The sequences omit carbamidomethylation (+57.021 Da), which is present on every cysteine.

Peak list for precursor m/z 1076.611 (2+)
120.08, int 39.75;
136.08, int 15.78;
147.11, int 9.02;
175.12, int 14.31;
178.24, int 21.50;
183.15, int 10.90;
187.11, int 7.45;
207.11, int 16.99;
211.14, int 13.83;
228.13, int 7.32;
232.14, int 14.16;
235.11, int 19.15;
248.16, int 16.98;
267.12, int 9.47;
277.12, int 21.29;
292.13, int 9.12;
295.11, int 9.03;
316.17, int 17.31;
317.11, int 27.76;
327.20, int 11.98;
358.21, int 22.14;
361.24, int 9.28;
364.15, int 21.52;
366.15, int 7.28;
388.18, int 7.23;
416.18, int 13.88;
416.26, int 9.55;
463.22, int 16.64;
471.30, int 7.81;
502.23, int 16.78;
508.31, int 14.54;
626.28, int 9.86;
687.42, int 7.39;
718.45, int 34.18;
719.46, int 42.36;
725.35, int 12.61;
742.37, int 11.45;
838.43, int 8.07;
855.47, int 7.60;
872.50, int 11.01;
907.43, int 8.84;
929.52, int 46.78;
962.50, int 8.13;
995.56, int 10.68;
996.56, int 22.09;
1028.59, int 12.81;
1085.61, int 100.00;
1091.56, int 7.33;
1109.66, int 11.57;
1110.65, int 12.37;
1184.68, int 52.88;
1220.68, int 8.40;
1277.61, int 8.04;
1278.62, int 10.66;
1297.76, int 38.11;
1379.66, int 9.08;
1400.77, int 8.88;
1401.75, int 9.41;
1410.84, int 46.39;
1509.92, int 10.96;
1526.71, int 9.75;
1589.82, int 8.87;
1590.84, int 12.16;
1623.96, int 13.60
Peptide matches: {"SNDVLNVLLVGVGGQGTILAGR": "99%"}
Explained intensity: 45%; Measured neutral mass: 2151.207 Da
Identified fragments: y1 (175.12); int. LN (228.13); y2 (232.14); b3 (317.11); int. VLN (327.20); a4 (388.18); b4 (416.18); y4 (416.26); b6-NH3 (626.28); y7 (687.42); b7-NH3 (725.35); b7 (742.37); b8-NH3 (838.43); b8 (855.47); y9 (872.50); y10 (929.52); y11 (1028.59); y12 (1085.61); y13 (1184.68); y14 (1297.76); y15 (1410.84); y16 (1509.92); y17 (1623.96)
Probably mixed in: VSFEVGMYQLGGYPLFLTK, 2+, precursor 1075.06. Ions: y1 (147.11); b2 (187.11); y2 (248.16); y3 (361.24); b4 (463.22); y4 (508.31); y6 (718.45); y9 (995.56)

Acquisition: Origin (species): Moorella thermoacetica ATCC 39073. Recorded for this sample: strain: ATCC 39073. The proteins had been digested by trypsin. The fragmentation method was HCD, and the measurements were made on Orbitrap Fusion Lumos.